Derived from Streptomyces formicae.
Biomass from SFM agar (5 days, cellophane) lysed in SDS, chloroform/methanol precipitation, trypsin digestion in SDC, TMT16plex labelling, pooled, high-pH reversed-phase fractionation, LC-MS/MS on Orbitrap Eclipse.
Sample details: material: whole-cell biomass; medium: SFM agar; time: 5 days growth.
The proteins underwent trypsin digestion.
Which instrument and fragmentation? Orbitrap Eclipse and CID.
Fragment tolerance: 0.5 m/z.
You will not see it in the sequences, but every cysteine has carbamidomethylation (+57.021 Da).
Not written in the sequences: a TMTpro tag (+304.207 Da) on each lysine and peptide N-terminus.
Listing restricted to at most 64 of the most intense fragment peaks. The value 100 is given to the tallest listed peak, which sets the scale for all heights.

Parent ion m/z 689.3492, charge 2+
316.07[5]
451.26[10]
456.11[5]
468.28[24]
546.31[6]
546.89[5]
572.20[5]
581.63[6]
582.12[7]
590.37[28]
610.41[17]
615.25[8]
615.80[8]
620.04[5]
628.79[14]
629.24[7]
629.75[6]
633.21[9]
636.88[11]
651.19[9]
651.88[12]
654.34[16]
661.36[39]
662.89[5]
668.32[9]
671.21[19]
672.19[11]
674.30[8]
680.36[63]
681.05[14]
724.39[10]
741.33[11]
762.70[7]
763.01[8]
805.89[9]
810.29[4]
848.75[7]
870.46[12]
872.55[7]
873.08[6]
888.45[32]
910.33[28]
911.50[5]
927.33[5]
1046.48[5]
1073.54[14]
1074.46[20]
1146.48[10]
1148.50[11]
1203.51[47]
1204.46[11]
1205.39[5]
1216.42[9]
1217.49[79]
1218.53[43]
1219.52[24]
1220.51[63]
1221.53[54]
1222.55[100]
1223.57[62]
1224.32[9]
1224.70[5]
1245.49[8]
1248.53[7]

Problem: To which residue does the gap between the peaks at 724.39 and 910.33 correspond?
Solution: The gap comes to 185.94. The residue that fits is tryptophan (W), residue mass 186.08.

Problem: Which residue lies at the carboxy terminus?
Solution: That is arginine (R).

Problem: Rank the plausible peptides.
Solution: YWSFWER, 0.99

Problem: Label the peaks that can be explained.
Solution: b1 at 468.28 | b2 at 654.34 | precursor-18^2+ at 680.36 | y5 at 724.39 | b3 at 741.33 | b4-18 at 870.46 | b4 at 888.45 | y6 at 910.33 | y6 13C at 911.50 | a5 at 1046.48 | b5 at 1074.46 | b6 at 1203.51 | b6 13C at 1204.46

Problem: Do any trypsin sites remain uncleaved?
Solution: It has none.